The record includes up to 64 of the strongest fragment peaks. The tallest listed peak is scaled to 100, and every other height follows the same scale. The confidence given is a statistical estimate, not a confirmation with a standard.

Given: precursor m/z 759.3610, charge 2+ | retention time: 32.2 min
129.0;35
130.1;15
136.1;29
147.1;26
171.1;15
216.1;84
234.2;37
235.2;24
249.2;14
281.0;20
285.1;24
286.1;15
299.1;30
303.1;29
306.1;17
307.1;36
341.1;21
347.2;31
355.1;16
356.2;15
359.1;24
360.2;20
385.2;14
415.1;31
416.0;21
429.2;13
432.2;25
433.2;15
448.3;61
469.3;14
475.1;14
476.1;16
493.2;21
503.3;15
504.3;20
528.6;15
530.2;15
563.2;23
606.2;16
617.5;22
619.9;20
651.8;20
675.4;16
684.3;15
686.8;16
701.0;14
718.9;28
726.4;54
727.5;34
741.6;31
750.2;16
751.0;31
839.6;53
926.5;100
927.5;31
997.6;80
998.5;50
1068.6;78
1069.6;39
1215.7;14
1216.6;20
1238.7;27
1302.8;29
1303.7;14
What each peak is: 136.1 imm. Y, 147.1 y1, 216.1 b2, 234.2 y2, 285.1 b3-H2O, 303.1 b3, 347.2 y3, 432.2 b4-H2O, 448.3 y4, 493.2 a5, 503.3 b5-H2O, 504.3 b5-NH3, 651.8 y12 2+, 726.4 y6, 750.2 prec-H2O 2+, 839.6 y7, 926.5 y8, 927.5 y8 isotope, 997.6 y9, 998.5 y9 isotope, 1068.6 y10, 1069.6 y10 isotope, 1215.7 y11, 1302.8 y12, 1303.7 y12 isotope
Putative IDs:
* TNSM(+15.99)AASLYDTLSK [0.99]
Chemical formula: C63H104N16O25S; Share of listed intensity explained: 55%; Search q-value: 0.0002; Precursor neutral mass: 1516.707 Da; Order not shown by the fragments: T1-N2, Y9-D10

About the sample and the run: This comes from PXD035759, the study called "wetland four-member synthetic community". Conditions of this sample: organism: Ruminiclostridium cellulolyticum + Desulfovibrio vulgaris + Methanospirillum hungatei + Methanosaeta concilii; strain: H10 + Hildenborough + JF-1 + GP6; material: cells (quad-culture cell pellet); medium: modified VM medium with 10 g/L cellulose. Digested with trypsin. Acquired on LTQ Orbitrap Elite with HCD. Fragments were measured at unit resolution, so match them within 0.5 m/z.